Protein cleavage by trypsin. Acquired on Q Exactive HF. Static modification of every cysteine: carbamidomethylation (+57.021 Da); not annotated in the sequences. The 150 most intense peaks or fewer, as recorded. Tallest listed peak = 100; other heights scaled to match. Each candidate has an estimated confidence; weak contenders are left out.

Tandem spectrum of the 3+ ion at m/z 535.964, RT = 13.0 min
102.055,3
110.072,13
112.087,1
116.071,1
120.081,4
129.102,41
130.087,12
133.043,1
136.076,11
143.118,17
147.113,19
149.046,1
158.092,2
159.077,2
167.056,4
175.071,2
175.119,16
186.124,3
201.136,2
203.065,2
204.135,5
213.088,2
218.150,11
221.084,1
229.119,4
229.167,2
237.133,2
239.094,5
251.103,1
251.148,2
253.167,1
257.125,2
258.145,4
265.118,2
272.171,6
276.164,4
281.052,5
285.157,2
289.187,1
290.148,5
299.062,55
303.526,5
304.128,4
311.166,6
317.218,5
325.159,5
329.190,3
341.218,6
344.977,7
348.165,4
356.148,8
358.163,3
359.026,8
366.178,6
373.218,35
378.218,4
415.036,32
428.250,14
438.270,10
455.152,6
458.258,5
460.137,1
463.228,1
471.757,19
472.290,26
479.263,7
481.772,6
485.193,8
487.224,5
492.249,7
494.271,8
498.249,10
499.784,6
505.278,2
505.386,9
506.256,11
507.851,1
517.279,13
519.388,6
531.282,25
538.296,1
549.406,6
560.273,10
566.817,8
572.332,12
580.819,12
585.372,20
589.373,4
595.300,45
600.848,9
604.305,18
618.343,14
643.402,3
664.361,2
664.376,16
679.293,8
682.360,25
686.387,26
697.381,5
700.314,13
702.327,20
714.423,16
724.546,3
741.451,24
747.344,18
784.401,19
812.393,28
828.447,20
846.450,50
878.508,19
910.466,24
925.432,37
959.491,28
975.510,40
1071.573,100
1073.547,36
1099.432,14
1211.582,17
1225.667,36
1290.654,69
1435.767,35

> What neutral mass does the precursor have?
Applying (m/z − 1.00728) × 3 yields 1604.870 Da.

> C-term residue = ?
Lysine, written K.

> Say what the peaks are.
102.055 [immonium E], 110.072 [immonium H], 129.102 [y1-H2O], 130.087 [y1-NH3], 143.118 [a2], 147.113 [y1], 218.150 [y2], 317.218 [y3], 428.250 [b4], 471.757 [y8^2+], 479.263 [y12^3+], 531.282 [b9^2+], 580.819 [b10^2+], 664.376 [b6], 741.451 [y7-CH4SO], 878.508 [y8-CH4SO], 1225.667 [b11-CH4SO], 1290.654 [y11-NH3], 1435.767 [y12]

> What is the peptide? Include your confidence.
1. GLKEVHHM(+15.99)LVEVAK: confident